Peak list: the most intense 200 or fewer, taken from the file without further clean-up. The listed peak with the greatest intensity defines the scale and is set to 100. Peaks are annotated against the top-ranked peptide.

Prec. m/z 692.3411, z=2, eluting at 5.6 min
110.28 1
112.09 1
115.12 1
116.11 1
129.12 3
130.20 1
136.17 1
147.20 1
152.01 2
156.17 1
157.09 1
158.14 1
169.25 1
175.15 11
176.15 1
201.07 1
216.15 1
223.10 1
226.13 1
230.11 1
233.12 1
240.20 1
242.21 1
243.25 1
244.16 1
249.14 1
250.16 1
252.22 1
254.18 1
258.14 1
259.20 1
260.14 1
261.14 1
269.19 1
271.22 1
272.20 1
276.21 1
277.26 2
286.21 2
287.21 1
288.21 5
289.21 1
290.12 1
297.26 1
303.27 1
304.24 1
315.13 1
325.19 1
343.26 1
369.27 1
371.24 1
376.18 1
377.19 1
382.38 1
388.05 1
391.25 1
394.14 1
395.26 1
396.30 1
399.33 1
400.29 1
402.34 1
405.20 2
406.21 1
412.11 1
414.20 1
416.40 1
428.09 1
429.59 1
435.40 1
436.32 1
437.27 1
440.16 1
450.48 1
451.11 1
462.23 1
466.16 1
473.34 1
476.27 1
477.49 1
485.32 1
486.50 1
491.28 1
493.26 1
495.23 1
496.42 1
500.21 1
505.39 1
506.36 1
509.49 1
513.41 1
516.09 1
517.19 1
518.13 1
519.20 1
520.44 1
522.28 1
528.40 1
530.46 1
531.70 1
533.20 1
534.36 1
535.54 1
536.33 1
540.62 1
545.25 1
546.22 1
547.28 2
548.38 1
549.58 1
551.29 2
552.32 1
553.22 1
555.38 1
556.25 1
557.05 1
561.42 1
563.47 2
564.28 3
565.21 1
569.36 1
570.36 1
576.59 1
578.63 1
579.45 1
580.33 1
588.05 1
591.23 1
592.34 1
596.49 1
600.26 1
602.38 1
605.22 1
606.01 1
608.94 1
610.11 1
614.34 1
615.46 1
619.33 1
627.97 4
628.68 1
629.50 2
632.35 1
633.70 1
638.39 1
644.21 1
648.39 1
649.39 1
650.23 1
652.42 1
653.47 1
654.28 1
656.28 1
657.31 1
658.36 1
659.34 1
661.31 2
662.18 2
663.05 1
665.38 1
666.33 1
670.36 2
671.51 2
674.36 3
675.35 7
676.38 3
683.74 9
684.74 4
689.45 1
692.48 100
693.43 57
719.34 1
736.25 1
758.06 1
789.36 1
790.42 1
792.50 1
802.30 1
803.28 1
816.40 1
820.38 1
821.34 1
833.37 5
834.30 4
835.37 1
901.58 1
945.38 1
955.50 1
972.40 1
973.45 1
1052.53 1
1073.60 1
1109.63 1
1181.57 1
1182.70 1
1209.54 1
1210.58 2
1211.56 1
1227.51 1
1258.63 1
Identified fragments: Imm-Y 136.17; y1-17 158.14; y1 175.15; a2 230.11; b2-18 240.20; b2 258.14; y2-18 286.21; b3-18 377.19; b3 395.26; b4-17 534.36; y4-17 547.28; y4-17 M+1 548.38; b4 551.29; b4 M+1 552.32; y4 564.28; y4 M+1 565.21; y10(2+) 627.97; y5 665.38; precursor-18(2+) 683.74; b7 820.38; y7 833.37; a10 1181.57; b10 1209.54
Suggested sequence: EQHRPATPYER
Confidence: very strong
Not ruled out: none
PTMs: none
Molecular formula: C59H90N20O19
Monoisotopic mass: 1382.6691 Da
Error: -1.1 ppm
Bond coverage: 7 of 10
Species: Escherichia coli
Precursor neutral mass: 1382.668 Da

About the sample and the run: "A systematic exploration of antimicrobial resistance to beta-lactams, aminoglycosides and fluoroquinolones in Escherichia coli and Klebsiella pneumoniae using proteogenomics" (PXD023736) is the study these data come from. The sample material stems from Escherichia coli. Sample conditions: material: cell pellet; medium: Mueller-Hinton II broth; time: overnight culture. Enzymatic digestion was performed using trypsin. Tandem mass spectra were obtained on Orbitrap Fusion Lumos by means of HCD fragmentation. Low-resolution MS/MS; allow 0.5 m/z on fragment masses.